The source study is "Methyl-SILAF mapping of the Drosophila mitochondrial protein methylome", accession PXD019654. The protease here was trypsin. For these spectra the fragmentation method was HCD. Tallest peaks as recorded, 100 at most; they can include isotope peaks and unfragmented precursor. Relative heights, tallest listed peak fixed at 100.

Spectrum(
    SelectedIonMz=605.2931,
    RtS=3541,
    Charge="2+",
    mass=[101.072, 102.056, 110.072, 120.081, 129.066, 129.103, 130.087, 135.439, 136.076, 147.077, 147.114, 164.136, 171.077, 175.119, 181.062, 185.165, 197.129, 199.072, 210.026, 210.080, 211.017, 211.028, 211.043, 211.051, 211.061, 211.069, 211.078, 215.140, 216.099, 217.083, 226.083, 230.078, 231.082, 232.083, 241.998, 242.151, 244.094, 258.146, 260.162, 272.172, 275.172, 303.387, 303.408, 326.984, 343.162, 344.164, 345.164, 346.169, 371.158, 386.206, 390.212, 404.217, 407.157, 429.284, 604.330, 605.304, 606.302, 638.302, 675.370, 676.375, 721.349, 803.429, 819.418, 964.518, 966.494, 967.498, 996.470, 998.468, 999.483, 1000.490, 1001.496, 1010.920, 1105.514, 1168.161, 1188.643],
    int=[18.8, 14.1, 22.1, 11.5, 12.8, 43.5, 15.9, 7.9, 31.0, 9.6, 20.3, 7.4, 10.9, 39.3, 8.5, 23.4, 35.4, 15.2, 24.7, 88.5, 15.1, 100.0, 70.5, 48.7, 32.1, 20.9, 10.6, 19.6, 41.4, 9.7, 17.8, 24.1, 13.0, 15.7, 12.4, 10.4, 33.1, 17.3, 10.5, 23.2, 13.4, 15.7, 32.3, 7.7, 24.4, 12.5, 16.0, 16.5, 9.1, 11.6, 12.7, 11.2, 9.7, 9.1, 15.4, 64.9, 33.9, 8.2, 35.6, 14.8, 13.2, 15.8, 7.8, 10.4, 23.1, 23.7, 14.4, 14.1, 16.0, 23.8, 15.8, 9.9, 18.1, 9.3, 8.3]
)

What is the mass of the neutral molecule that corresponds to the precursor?
The neutral mass is 1208.572 Da, from (m/z − 1.00728) × 2.

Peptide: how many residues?
Length: 10 residues.

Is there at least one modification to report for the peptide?
No, none.

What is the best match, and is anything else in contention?
NEYQASLEQK 99%

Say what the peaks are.
immonium Q 101.072, immonium E 102.056, y1-H2O 129.103, y1-NH3 130.087, immonium Y 136.076, y1 147.114, a2 216.099, b2-H2O 226.083, b2 244.094, y2-NH3 258.146, y2 275.172, y3-H2O 386.206, y3 404.217, b3 407.157, y6 675.370, y6 M+1 676.375, y7 803.429, y8 966.494, y8 M+1 967.498

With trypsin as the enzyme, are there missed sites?
None present.

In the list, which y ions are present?
y1, y2, y3, y6, y7 and y8.

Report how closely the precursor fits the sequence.
That is an error of +3.6 ppm, since the calculated m/z is 605.2909.